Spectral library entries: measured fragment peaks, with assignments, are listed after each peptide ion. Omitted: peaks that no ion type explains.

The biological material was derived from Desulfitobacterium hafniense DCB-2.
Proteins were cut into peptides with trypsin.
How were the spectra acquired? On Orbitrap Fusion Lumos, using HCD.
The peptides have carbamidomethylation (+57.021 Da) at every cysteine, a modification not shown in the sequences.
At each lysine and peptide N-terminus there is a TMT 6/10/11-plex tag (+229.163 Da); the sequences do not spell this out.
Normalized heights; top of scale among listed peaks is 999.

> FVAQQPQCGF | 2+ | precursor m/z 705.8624
pic 675.409 / 999 b4
pic 803.467 / 820 b5
pic 547.350 / 795 b3
pic 476.311 / 483 b2
pic 230.172 / 464 cleaved tag
pic 377.241 / 415 b1
pic 120.082 / 260 imm(F)
pic 775.473 / 249 a5
pic 133.044 / 214 imm(C(cam))
pic 386.153 / 204 int PQC
pic 166.088 / 183 y1
pic 448.316 / 166 a2
pic 383.141 / 157 y3
pic 647.411 / 149 a4
pic 101.072 / 118 imm(Q)
Confidence: very high, 99%

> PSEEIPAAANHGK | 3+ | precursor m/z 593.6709
pic 433.301 / 999 y2
pic 672.346 / 988 b4
pic 785.430 / 920 b5
pic 230.172 / 838 cleaved tag
pic 376.279 / 722 y1
pic 110.072 / 624 imm(H)
pic 570.360 / 307 y3
pic 285.684 / 224 y3²⁺
pic 169.098 / 214 int PA
pic 684.405 / 210 y4
pic 240.136 / 204 int PAA
pic 644.351 / 196 a4
pic 994.571 / 187 y8
pic 953.521 / 175 b7
pic 543.302 / 156 b3
pic 757.437 / 143 a5
pic 755.441 / 110 y5
pic 252.111 / 107 int NH
pic 1209.643 / 104 b10
pic 977.546 / 99 y8-NH3
pic 1024.558 / 90 b8
pic 342.706 / 88 y4²⁺
pic 141.103 / 87 int PA-CO
pic 334.192 / 76 y4-NH3²⁺
pic 497.790 / 75 y8²⁺
pic 515.306 / 74 a3
pic 1095.595 / 72 b9
pic 195.089 / 68 int HG
pic 311.174 / 68 int PAAA
pic 386.263 / 66 a2
pic 897.516 / 64 y7
pic 882.486 / 58 b6
Confidence: very high, 99%

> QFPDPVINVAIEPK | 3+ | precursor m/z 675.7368
pic 473.333 / 999 y2
pic 717.383 / 933 b4
pic 913.505 / 638 b6
pic 505.302 / 278 b2
pic 786.499 / 202 y5
pic 376.279 / 168 y1
pic 715.462 / 163 y4
pic 602.377 / 163 y3
pic 584.366 / 141 y3-H2O
pic 885.510 / 140 a6
pic 230.172 / 139 cleaved tag
pic 814.437 / 120 b5
pic 228.136 / 115 int IN
pic 358.232 / 114 b1
pic 1026.590 / 104 b7
pic 1140.634 / 104 b8
pic 169.135 / 66 int PV-CO
pic 214.120 / 62 int NV
pic 186.125 / 59 int NV-CO
pic 285.158 / 43 int NVA
pic 999.608 / 41 y7
pic 213.089 / 40 int PD
pic 157.135 / 40 int AI-CO
pic 327.206 / 38 int VIN
pic 477.307 / 35 a2
pic 424.259 / 33 int PVIN
pic 197.130 / 31 int PV
pic 237.170 / 29 y2²⁺
pic 330.237 / 21 a1
pic 885.569 / 21 y6
pic 185.130 / 20 int AI
pic 998.595 / 18 a7
pic 215.141 / 17 int IE-CO
pic 243.136 / 15 int IE
pic 310.215 / 13 int PVI
pic 523.329 / 12 int PVINV
pic 895.494 / 12 b6-H2O
pic 768.489 / 11 y5-H2O
pic 1310.740 / 11 b10
pic 120.082 / 11 imm(F)
pic 1239.704 / 11 b9
pic 409.212 / 11 int PDPV
pic 398.243 / 10 int INVA
Confidence: very high, 99%